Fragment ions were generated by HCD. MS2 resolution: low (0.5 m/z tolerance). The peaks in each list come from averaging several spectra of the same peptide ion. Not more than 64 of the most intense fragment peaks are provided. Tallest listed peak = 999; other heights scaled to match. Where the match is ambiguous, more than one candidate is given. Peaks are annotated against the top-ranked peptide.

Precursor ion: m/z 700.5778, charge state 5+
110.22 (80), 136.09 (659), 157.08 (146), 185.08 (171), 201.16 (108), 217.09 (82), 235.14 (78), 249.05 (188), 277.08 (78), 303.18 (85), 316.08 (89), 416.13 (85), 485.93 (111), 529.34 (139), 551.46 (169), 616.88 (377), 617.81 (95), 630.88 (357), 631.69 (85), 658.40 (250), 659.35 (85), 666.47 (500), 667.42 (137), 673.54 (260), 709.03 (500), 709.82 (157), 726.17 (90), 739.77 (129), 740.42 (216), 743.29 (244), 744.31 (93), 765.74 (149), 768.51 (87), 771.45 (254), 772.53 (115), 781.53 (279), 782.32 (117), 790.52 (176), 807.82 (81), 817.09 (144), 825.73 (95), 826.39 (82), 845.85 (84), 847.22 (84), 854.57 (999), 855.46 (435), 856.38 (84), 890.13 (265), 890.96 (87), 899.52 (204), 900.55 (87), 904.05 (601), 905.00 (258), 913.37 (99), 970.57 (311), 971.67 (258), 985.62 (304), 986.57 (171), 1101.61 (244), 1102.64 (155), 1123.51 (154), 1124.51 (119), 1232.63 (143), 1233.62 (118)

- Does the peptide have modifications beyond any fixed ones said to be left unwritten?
  No, nothing to report.

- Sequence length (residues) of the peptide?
  Residues: 32.

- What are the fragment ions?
  303.18 y2, 416.13 y3, 529.34 y4, 658.40 y5, 771.45 y6, 899.52 y7, 970.57 y8, 485.93 y8²⁺, 1101.61 y9, 551.46 y9²⁺, 1232.63 y10, 616.88 y10²⁺, 673.54 y11²⁺, 709.03 y12²⁺, 743.29 b7, 913.37 b9, 1123.51 b11, 630.88 b12²⁺, 666.47 b13²⁺, 739.77 b14²⁺, 790.52 b15²⁺, 826.39 b16²⁺, 854.57 b17²⁺, 904.05 b18²⁺, 985.62 b19²⁺, 277.08 b5-H2O²⁺, 817.09 b16-H2O²⁺, 136.09 imm(Y), 659.35 y5 iso1, 744.31 b7 iso1, 772.53 y6 iso1, 900.55 y7 iso1, 1102.64 y9 iso1, 1124.51 b11 iso1, 1233.62 y10 iso1

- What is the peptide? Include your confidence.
  STRPEGDLGPLHAFTAGVYIALMMAQIEILRK [99%]